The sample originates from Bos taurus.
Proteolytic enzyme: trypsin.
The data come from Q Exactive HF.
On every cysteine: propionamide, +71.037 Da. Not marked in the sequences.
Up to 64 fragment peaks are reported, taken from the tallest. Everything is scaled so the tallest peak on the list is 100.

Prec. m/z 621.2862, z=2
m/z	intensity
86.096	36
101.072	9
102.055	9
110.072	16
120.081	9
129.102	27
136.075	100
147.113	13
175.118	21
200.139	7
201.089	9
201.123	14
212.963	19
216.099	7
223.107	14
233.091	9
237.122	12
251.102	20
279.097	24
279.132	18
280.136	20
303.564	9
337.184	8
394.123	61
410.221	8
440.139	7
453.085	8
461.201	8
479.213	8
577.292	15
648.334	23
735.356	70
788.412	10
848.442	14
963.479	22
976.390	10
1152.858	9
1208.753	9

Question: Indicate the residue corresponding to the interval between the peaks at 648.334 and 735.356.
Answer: Observed difference: 87.022. Matching residue: serine (S). Residue mass: 87.032.

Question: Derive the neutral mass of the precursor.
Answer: Take the m/z, subtract 1.00728, multiply what remains by 2, and you get 1240.558 Da.

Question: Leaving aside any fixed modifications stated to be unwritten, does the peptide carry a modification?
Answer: No, none to report.

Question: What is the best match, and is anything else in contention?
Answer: {"YDDLSASVSER": "very high"}

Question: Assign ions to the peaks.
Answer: 175.118 [y1], 577.292 [y5], 648.334 [y6], 735.356 [y7], 848.442 [y8], 963.479 [y9], 279.097 [b2], 394.123 [b3], 251.102 [a2], 201.123 [int(LS)], 86.096 [L/I immonium], 102.055 [E immonium], 136.075 [Y immonium]